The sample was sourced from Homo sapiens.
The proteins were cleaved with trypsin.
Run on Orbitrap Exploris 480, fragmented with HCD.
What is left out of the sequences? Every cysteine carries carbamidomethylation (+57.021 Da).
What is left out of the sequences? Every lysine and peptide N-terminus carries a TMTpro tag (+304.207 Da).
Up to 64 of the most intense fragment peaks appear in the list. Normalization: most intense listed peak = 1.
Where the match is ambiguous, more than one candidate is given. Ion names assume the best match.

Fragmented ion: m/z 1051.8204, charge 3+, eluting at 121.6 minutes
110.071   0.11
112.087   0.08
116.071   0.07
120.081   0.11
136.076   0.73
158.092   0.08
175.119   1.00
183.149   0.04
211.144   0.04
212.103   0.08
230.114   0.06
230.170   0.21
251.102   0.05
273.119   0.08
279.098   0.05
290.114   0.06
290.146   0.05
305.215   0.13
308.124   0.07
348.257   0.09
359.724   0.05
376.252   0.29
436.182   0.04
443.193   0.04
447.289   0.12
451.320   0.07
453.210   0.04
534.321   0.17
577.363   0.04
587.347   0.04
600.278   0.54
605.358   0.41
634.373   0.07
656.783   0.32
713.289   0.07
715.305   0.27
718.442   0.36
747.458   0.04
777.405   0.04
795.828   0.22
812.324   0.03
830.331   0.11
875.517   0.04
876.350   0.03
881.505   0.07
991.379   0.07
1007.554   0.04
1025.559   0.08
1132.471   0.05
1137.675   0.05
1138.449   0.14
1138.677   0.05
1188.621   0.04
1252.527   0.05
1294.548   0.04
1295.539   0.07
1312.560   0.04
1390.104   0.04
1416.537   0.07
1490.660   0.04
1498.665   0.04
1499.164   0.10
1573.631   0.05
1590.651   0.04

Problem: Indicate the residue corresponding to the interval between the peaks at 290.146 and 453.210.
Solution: The spacing of 163.064 matches tyrosine (Y), whose residue mass is 163.063.

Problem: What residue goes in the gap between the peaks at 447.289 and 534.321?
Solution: Here the gap is 87.032, a match for serine (S) with its residue mass of 87.032.

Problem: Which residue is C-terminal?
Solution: Residue: arginine (R).

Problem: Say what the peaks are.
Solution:
m/z 112.087: immonium R-NH3
m/z 120.081: immonium F
m/z 136.076: immonium Y
m/z 158.092: y1-NH3
m/z 175.119: y1
m/z 212.103: int. ASA-H2O
m/z 230.114: int. ASA
m/z 251.102: int. YS
m/z 273.119: y2-NH3
m/z 279.098: int. DY
m/z 290.114: int. YSG-H2O
m/z 290.146: y2
m/z 305.215: whole tag
m/z 308.124: int. YSG
m/z 348.257: a1
m/z 376.252: b1
m/z 436.182: y3-NH3
m/z 447.289: b2
m/z 453.210: y3
m/z 534.321: b3
m/z 577.363: a4
m/z 587.347: b4-H2O
m/z 600.278: y4
m/z 605.358: b4
m/z 656.783: y9++
m/z 715.305: y5
m/z 718.442: b5
m/z 795.828: y11++
m/z 812.324: y6-H2O
m/z 830.331: y6
m/z 881.505: b6
m/z 1007.554: b8-H2O
m/z 1025.559: b8
m/z 1132.471: y8-NH3
m/z 1188.621: b9
m/z 1294.548: y9-H2O
m/z 1295.539: y9-NH3
m/z 1312.560: y9
m/z 1573.631: y11-NH3
m/z 1590.651: y11

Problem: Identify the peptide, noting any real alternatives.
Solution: AASAIYSGYIFDYDYYRDDFYDR (0.99)

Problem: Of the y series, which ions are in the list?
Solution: y1, y2, y3, y4, y5, y6, y9 and y11.

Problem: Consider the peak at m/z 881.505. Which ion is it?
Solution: The identity of the m/z 881.505 peak is b6: the first 6 residues (AASAIY), charge 1+.

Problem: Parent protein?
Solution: RNA-binding protein Raly (RALY, Q9UKM9), residues 104 to 126.

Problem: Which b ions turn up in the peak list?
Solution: b1, b2, b3, b4, b5, b6, b8 and b9.